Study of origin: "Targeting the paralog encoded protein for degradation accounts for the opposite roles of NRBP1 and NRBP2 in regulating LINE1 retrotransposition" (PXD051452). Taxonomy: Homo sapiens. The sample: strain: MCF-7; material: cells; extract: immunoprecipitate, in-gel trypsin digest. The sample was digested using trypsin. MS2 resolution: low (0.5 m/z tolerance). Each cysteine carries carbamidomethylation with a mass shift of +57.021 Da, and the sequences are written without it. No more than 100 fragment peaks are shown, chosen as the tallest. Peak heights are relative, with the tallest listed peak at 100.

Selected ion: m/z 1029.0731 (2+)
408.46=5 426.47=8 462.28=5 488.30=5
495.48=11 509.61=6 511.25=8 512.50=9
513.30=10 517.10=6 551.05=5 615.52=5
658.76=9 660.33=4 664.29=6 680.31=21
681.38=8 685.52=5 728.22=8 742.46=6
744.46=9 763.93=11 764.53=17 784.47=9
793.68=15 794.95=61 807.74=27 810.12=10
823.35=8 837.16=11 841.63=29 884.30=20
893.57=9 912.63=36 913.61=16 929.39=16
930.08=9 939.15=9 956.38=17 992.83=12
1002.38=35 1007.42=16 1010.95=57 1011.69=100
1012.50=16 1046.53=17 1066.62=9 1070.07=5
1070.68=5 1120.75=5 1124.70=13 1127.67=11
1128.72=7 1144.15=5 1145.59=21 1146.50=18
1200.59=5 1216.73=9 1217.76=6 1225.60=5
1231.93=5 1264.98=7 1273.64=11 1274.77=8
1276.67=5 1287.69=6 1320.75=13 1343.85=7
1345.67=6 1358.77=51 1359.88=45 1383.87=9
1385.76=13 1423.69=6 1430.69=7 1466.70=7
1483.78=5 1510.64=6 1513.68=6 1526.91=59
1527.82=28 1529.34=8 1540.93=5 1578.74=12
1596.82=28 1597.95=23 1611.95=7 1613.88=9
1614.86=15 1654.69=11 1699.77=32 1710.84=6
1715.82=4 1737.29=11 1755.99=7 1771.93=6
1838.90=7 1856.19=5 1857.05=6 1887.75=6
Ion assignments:
  513.30 b6-H2O
  763.93 y16(2+)
  784.47 y8
  807.74 y17(2+)
  841.63 y9
  893.57 y19(2+)
  912.63 y10
  913.61 y10 isotope
  1011.69 y11
  1012.50 y11 isotope
  1046.53 b11
  1124.70 y12
  1127.67 b12-H2O
  1128.72 b12-H2O isotope
  1145.59 b12
  1146.50 b12 isotope
  1216.73 b13
  1217.76 b13 isotope
  1273.64 b14
  1274.77 b14 isotope
  1358.77 y14
  1359.88 y14 isotope
  1483.78 b16
  1526.91 y16
  1527.82 y16 isotope
  1596.82 b17
  1597.95 b17 isotope
  1613.88 y17
  1857.05 y20
Call: [Acetyl]-SAAATSPAPHLVAGPLLGTVGK, 65%
Neutral mass: 2056.132 Da